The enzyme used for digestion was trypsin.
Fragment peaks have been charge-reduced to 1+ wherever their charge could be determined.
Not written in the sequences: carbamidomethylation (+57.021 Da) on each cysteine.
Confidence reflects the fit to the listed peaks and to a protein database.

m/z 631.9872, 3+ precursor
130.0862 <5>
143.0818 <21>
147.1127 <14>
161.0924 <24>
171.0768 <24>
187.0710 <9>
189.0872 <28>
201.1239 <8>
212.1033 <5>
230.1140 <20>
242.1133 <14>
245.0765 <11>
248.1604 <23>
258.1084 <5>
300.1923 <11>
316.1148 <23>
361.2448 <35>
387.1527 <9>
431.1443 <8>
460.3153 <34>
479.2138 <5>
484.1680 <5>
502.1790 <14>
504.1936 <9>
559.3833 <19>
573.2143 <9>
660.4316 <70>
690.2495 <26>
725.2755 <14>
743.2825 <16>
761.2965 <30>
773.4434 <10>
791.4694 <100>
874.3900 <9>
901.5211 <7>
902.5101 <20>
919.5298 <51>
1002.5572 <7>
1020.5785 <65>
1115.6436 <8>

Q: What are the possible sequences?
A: STADEADALTQMTVVLTK [confident]

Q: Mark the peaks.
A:
130.0862 y1-NH3
147.1127 y1
161.0924 a2
171.0768 b2-H2O
187.0710 int AD
189.0872 b2
201.1239 int TV
212.1033 int TQ-H2O
230.1140 int TQ
242.1133 b3-H2O
245.0765 int DE
248.1604 y2
258.1084 int ADA
300.1923 int TVV
316.1148 int ADE
361.2448 y3
387.1527 int ADEA
431.1443 int DEAD
460.3153 y4
504.1936 b5
559.3833 y5
660.4316 y6
743.2825 b8-H2O
761.2965 b8
791.4694 y7
874.3900 b9
901.5211 y8-H2O
902.5101 y8-NH3
919.5298 y8
1002.5572 y9-H2O
1020.5785 y9
1115.6436 y10-H2O

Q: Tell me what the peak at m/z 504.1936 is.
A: Identity of m/z 504.1936: b5 - the first 5 residues (STADE), charge 1+.

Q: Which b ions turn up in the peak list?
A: b2, b5, b8 and b9.

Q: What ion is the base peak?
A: At m/z 791.4694: y7, corresponding to the last 7 residues (MTVVLTK), charge 1+.

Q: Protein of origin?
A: SFRICE_004510 (SFRICE_004510, A0A2H1VQW8, Spodoptera frugiperda), residues 496 to 513 (other genes whose proteins hold it: 3).